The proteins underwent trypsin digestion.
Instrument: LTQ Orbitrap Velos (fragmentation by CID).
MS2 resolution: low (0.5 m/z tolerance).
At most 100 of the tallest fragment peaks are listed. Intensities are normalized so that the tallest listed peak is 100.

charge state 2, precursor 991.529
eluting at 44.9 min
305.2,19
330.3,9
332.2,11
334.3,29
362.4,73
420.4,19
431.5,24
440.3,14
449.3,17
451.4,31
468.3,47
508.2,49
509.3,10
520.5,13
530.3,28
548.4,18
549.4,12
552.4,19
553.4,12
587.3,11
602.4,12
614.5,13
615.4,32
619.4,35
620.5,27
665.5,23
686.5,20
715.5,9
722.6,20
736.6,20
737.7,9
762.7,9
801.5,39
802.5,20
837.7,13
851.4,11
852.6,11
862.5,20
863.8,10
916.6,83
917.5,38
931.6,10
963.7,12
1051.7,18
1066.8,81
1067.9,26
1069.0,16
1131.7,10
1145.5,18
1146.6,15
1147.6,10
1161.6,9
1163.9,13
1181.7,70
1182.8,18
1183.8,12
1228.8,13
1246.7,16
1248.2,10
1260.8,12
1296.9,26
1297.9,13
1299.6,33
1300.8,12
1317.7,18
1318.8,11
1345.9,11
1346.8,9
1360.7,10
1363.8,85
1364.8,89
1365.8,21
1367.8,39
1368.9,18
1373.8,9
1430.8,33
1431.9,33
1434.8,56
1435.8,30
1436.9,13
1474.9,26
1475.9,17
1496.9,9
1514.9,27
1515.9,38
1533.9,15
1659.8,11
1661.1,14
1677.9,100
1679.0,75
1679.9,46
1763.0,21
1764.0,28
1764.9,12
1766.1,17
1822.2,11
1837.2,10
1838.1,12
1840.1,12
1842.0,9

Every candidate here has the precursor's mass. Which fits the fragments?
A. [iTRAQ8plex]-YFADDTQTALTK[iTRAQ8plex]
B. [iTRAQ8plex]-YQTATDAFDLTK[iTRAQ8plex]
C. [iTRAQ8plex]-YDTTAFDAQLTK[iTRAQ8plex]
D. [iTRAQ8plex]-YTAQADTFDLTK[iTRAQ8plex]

Candidate A: [iTRAQ8plex]-YFADDTQTALTK[iTRAQ8plex]. Count of matched b and y ions: 19 for A, 7 for B, 7 for C and 7 for D.

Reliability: 0.90
Marked peaks: a_1 = 440.3 | y_1 = 451.4 | b_1 = 468.3 | y_2 = 552.4 | b_2 = 615.4 | y_3 = 665.5 | b_3 = 686.5 | y_4 = 736.6 | y_4+i = 737.7 | b_4 = 801.5 | b_4+i = 802.5 | y_5 = 837.7 | b_5 = 916.6 | b_5+i = 917.5 | y_7 = 1066.8 | y_7+i = 1067.9 | y_8 = 1181.7 | y_8+i = 1182.8 | b_8-H2O = 1228.8 | b_8 = 1246.7 | y_9 = 1296.9 | y_9+i = 1297.9 | b_9 = 1317.7 | b_9+i = 1318.8 | y_10 = 1367.8 | y_10+i = 1368.9 | b_10 = 1430.8 | b_10+i = 1431.9 | y_11-H2O = 1496.9 | y_11 = 1514.9